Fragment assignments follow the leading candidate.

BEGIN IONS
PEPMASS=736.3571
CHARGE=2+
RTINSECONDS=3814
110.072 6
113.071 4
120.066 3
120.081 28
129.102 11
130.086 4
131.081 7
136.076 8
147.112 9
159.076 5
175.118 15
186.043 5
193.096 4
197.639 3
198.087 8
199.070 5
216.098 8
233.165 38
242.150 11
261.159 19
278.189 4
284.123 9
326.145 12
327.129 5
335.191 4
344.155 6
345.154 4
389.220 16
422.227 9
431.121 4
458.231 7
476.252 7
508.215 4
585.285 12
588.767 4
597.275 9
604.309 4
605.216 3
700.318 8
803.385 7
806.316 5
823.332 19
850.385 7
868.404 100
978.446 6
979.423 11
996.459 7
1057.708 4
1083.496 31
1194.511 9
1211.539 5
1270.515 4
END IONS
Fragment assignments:
immonium F 120.081
y1-H2O 129.102
y1-NH3 130.086
immonium Y 136.076
y1 147.112
internal QS-H2O 198.087
internal QS 216.098
a2 233.165
internal LQ 242.150
b2 261.159
internal PAD 284.123
internal QSQ-H2O 326.145
y3 335.191
internal QSQ 344.155
b3 389.220
y4 422.227
b4-H2O 458.231
b4 476.252
y5 585.285
y11-H2O(2+) 597.275
b5 604.309
y6 700.318
y8-H2O 850.385
y8 868.404
y9-H2O 978.446
y9-NH3 979.423
y9 996.459
y10 1083.496
y11-NH3 1194.511
y11 1211.539
Suggested sequence: FLQSQPADYSTSK [confident]
Formula: C65H98N16O23 | Calculated mass: 1470.6991 Da | Explained intensity: 77% | Bonds covered: 9 of 12 | Order not fixed by the main ion series: F1-L2, P6-A7, T11-S12

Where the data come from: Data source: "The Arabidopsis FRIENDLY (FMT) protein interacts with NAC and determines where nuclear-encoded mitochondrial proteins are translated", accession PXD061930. The material is from Arabidopsis thaliana. Seedlings grown 8 days in liquid medium, labelled 6 h with 100 µM biotin (optionally 1 h cycloheximide pre-treatment); streptavidin purification of biotinylated proteins, on-bead trypsin digestion; EASY-nLC 1000 with Q Exactive Plus. Sample conditions: material: seedlings; time: 8 days growth, 6 h biotin labelling; medium: liquid medium; extract: streptavidin-purified biotinylated proteins, on-bead trypsin digest. The digesting enzyme was trypsin. Acquisition instrument: Q Exactive Plus.